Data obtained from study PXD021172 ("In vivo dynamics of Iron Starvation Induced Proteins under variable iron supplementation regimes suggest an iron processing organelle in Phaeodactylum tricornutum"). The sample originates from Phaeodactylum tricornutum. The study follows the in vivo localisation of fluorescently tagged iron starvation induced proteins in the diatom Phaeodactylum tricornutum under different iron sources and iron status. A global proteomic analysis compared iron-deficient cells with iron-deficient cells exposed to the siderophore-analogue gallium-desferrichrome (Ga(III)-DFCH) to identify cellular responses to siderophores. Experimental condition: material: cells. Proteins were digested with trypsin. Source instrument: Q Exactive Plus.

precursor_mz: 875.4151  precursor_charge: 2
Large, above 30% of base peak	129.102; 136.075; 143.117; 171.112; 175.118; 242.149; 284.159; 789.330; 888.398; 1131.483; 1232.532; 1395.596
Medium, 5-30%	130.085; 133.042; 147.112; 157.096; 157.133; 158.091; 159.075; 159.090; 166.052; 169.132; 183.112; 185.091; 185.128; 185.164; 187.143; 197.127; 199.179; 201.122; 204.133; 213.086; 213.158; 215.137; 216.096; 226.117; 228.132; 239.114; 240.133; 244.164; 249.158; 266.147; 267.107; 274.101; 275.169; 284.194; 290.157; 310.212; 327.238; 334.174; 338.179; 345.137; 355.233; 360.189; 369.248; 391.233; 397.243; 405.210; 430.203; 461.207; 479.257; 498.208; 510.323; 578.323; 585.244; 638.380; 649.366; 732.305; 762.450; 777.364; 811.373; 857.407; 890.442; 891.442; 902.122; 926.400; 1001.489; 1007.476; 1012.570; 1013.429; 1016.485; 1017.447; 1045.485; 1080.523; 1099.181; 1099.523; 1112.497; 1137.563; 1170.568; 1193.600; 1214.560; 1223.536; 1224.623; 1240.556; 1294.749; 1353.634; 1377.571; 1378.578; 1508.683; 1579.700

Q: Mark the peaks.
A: 175.118: y1 +R | 338.179: y2 +Y | 498.208: y3 +C(cam) | 585.244: y4 +S | 732.305: y5 +F | 789.330: y6 +G | 888.398: y7 +V | 1017.447: y8 +E | 1131.483: y9 +N | 1232.532: y10 +T | 1395.596: y11 +Y | 1508.683: y12 +I | 1579.700: y13 +A | 171.112: b2 +GI | 242.149: b3 +A | 355.233: b4 +I | 158.091: y1-NH3 | 1377.571: y11-H2O | 1378.578: y11-NH3 | 1001.489: b10-NH3 | 143.117: a2 | 327.238: a4 | 129.102: int(VG-CO) | 157.096: int(VG) | 157.133: int(IA-CO) | 185.128: int(IA) | 216.096: int(TN) | 345.137: int(TNE) | 133.042: imm C(cam) | 136.075: imm Y

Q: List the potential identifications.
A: GIAIYTNEVGFSC(cam)YR [secure]

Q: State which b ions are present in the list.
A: b2, b3 and b4.

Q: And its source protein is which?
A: Helicase ATP-binding domain-containing protein (PTTT1_LOCUS40659, A0A8J9X5G1), residues 762 to 776.

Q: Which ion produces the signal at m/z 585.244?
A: The ion y4 accounts for m/z 585.244: the last 4 residues (SCYR), charge 1+.

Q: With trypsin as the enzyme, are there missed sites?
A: No missed cleavages.